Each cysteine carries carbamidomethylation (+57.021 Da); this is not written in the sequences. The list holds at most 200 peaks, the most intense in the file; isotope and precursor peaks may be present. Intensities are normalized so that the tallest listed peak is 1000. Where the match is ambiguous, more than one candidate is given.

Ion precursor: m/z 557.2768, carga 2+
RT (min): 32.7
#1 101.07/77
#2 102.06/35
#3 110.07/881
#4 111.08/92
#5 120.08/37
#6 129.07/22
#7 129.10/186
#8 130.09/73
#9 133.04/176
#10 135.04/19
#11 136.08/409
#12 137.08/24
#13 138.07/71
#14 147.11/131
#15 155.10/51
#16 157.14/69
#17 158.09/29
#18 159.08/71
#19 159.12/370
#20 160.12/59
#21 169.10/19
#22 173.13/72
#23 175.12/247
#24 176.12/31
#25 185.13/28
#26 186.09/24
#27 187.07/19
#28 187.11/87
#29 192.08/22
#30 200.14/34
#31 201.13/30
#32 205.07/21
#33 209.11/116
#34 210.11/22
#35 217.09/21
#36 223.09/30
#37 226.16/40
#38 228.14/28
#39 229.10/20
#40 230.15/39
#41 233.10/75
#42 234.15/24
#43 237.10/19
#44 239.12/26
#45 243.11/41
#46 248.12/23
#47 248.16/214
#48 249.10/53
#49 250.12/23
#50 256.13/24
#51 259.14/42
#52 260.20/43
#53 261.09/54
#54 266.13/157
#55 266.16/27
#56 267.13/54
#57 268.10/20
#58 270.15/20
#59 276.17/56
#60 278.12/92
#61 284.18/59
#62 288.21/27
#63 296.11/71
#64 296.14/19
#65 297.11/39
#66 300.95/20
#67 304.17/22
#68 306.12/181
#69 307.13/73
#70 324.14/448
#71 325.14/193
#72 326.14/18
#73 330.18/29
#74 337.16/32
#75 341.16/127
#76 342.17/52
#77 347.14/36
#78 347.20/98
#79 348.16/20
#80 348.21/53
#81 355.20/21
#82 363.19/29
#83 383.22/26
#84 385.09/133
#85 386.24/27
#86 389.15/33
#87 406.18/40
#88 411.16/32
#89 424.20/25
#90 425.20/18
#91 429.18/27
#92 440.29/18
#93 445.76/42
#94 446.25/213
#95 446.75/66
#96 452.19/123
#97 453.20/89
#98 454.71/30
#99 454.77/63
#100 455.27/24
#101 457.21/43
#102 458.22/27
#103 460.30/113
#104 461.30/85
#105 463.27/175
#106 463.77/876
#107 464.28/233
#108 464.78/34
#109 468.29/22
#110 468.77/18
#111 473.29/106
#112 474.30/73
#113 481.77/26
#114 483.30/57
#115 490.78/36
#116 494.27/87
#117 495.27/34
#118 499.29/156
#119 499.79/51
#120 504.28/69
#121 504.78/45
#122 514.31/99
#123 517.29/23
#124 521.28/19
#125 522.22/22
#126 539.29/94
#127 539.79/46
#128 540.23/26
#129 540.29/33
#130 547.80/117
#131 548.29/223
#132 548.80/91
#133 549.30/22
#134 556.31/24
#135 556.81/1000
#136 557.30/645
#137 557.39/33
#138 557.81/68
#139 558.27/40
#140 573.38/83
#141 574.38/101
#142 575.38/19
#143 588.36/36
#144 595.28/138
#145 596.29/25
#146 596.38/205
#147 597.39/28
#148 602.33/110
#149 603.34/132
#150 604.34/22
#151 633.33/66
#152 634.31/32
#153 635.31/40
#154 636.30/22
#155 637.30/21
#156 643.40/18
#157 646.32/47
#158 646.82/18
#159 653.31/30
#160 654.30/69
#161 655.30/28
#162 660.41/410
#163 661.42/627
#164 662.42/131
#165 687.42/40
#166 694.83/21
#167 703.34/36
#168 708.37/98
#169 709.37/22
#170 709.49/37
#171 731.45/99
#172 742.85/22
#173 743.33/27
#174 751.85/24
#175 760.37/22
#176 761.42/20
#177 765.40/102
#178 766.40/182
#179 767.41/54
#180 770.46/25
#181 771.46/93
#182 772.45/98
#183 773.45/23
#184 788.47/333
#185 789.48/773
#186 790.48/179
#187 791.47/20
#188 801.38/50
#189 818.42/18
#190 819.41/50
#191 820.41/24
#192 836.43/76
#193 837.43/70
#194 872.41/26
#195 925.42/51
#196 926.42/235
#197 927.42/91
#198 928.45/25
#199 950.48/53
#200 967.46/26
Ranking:
1. YNQLMTDTK [90%]
Molecular formula: C47H76N12O17S
Calculated monoisotopic mass: 1112.5172 Da
Mass error: +19.6 ppm
Explained intensity: 11%
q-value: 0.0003
Protein: ABC transporter permease (CKN69_01445, A0A7Z8G6W0)
Location: 795-803
Neutral mass: 1112.539 Da
Annotation:
147.11: y1
248.16: y2
363.19: y3
595.28: y5
708.37: y6
836.43: y7
950.48: y8
278.12: b2
406.18: b3
129.10: y1-H2O
130.09: y1-NH3
230.15: y2-H2O
818.42: y7-H2O
819.41: y7-NH3
261.09: b2-NH3
389.15: b3-NH3
250.12: a2
101.07: Q immonium
136.08: Y immonium
137.08: Y immonium M+1
596.29: y5 M+1
820.41: y7-NH3 M+1
837.43: y7 M+1
Another precursor seems to contribute: DAHQSLLATR, 2+, precursor 556.30. Ions: y1 175.12, b2 187.07, y2 276.17, b3 324.14, b4 452.19, y4 460.30, y5 573.38, y6 660.41, b7 765.40, y7 788.47

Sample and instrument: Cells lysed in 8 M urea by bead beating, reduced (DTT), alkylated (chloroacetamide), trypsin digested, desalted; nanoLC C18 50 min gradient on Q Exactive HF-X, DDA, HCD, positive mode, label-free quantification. Sample details: material: bacterial cells; medium: meat simulation medium; time: exponential growth phase. Peptides were produced with trypsin as the protease. The instrument in this experiment was Q Exactive HF-X; ions were fragmented by HCD.